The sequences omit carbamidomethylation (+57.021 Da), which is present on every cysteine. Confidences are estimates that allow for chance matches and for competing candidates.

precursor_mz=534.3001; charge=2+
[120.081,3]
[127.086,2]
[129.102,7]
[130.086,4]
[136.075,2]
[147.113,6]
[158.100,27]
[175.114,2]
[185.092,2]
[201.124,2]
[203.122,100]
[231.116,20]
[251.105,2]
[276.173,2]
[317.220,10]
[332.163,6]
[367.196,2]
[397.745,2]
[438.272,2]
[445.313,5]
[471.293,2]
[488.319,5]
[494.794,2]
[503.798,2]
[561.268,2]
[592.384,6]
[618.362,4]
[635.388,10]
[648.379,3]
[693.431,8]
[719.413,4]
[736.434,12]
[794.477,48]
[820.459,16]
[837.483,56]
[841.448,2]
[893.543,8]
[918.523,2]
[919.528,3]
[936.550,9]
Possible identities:
1. MVTTFK[Carbamyl]GIK [90%]
Chemical formula: C48H82N12O13S
Precursor mass error: +1.1 ppm
Bond coverage: 7 of 8
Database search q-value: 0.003
Protein match: Fatty acid-binding protein, liver (Fabp1, P12710)
Protein positions: 91-99
Organism: Mus musculus
Precursor neutral mass: 1066.586 Da
Fragment ions: 203.122 = a2 | 837.483 = y7 | 231.116 = b2 | 820.459 = y7-NH3 | 736.434 = y6 | 317.220 = y3 | 635.388 = y5 | 936.550 = y8 | 129.102 = y1-H2O | 147.113 = y1 | 332.163 = b3 | 488.319 = y4 | 618.362 = y5-NH3 | 130.086 = y1-NH3 | 719.413 = y6-NH3 | 919.528 = y8-NH3 | 120.081 = immonium F | 201.124 = VT internal | 471.293 = y4-NH3

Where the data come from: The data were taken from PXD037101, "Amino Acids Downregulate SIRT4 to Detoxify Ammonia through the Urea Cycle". The analysed material came from Mus musculus. The sample: material: liver; extract: carbamyl-lysine peptide immunoenrichment. Proteolysis was carried out with trypsin. Instrument = Orbitrap Fusion Lumos; fragmentation = HCD.